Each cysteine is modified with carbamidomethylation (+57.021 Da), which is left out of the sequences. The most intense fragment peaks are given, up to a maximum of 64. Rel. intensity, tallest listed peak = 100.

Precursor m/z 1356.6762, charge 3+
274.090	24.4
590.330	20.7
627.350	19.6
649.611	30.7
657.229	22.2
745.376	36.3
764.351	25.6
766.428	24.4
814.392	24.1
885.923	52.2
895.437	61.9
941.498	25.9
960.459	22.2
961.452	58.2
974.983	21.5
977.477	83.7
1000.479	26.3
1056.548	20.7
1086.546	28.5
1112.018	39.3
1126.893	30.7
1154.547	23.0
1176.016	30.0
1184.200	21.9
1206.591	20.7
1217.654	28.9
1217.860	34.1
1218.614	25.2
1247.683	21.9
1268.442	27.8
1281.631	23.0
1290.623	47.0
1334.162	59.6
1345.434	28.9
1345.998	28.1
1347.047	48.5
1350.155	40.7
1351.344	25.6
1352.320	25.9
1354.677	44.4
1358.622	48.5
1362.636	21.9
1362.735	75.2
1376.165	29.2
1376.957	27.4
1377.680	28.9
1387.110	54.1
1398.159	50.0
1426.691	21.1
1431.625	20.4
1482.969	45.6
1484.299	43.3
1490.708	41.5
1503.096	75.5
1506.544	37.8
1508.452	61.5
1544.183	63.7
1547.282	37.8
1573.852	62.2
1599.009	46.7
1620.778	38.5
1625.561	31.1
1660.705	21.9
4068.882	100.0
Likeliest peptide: VIIGQDLDSYLGPFDANQSFVGEIGDINLWDSVLSDR, low
Assignments:
| m/z | ion |
|---|---|
| 745.376 | y13^2 |
| 885.923 | y16-H2O^2 |
| 941.498 | b9 |
| 960.459 | y8-NH3 |
| 977.477 | y8 |
| 1086.546 | b10-H2O |
| 1217.654 | b11 |
| 1354.677 | b13-NH3 |

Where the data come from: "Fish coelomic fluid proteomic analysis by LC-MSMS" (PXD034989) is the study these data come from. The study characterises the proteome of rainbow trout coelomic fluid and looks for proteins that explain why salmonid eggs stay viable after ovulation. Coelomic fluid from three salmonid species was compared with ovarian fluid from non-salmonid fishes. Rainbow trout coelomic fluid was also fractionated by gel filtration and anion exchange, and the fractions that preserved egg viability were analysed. The digestion used trypsin. Instrument of acquisition: timsTOF Pro.